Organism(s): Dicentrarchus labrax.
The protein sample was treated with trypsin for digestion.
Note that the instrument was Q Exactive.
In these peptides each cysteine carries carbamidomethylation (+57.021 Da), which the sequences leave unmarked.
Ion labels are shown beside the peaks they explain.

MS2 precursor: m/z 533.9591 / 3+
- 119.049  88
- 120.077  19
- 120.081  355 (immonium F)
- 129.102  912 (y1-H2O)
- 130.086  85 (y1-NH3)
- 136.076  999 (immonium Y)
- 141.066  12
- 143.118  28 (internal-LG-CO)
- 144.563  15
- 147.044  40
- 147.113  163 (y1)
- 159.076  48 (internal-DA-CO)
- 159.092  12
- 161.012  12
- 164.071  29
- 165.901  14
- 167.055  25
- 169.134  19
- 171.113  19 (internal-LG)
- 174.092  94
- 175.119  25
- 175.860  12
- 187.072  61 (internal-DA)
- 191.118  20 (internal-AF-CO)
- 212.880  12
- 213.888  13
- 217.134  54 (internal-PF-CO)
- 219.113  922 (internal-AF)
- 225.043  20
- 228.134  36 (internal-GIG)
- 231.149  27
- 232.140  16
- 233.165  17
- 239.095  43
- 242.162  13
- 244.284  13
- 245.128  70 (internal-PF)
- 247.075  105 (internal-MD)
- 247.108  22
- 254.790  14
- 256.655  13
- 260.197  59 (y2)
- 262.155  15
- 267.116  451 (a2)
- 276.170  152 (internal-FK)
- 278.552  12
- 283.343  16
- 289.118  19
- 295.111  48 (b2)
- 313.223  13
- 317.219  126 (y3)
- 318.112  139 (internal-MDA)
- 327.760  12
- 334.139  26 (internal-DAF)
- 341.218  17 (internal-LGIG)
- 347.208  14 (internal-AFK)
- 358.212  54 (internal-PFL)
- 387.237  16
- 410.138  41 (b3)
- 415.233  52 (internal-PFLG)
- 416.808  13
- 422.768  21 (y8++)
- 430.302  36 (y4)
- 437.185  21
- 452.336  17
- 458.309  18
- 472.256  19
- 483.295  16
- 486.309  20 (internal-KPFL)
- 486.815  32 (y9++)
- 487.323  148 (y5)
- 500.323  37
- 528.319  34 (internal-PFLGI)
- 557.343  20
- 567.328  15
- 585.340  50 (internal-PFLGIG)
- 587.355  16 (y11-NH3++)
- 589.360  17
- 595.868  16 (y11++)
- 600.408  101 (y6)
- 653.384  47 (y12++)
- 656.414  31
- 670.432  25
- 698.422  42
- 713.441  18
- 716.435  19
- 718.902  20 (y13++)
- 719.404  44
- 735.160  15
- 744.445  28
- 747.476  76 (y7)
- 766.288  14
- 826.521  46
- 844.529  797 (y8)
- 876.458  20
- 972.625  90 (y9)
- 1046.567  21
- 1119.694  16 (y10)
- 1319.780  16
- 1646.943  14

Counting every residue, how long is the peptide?
14 residues long.

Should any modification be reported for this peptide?
No, nothing to report.

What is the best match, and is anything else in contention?
YMDAFKPFLGIGLK (firm, 99%)

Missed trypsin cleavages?
Zero missed sites.

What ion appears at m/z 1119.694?
The peak at m/z 1119.694 is the ion y10, which here means the last 10 residues (FKPFLGIGLK), charge 1+.

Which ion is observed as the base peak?
The ion at m/z 136.076 is immonium Y, corresponding to the immonium ion of tyrosine.